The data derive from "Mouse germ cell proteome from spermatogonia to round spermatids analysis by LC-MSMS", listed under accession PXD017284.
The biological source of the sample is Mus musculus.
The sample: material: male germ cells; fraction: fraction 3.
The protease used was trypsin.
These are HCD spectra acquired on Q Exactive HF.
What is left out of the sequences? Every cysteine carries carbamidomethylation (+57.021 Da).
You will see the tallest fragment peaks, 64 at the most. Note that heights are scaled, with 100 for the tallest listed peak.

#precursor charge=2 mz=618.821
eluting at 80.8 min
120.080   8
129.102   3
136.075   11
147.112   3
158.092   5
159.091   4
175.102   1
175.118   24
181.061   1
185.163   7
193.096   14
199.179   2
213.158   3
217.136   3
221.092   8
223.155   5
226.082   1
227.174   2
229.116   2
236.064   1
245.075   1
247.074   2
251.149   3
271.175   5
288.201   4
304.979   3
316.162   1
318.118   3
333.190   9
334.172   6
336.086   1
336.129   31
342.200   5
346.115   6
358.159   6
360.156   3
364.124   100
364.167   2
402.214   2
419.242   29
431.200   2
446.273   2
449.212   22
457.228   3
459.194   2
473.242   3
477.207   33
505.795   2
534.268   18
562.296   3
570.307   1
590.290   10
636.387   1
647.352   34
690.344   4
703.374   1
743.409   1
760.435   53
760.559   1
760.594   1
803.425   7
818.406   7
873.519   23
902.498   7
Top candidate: (-17.03)-QDHLLLDMLR (firm, 99%)
Mods: cyclisation to pyroglutamate on the N-terminus | Molecular formula: C54H89N15O16S | Explained intensity: 77% | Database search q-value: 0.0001 | Observed mass: 1235.627 Da
Peak annotations: 364.124: b3 | 760.435: y6 | 647.352: y5 | 477.207: b4 | 336.129: a3 | 419.242: y3 | 175.118: y1 | 873.519: y7 | 449.212: a4 | 534.268: y4 | 590.290: b5 | 818.406: b7 | 346.115: b3-H2O | 223.155: internal HL-CO | 158.092: y1-NH3 | 271.175: y2-NH3 | 342.200: internal LLD | 288.201: y2 | 360.156: internal LDM | 251.149: internal HL | 473.242: internal LLDM | 562.296: a5 | 199.179: internal LL-CO | 402.214: y3-NH3 | 247.074: internal DM | 227.174: internal LL | 229.116: internal LD | 505.795: y8++ | 459.194: b4-H2O | 703.374: b6 | 743.409: y6-NH3
Probably mixed in: GYIVIEDLWK (2+), giving 147.112: y1 | 221.092: b2 | 333.190: y2 | 334.172: b3 | 446.273: y3 | 690.344: y5 | 803.425: y6 | 902.498: y7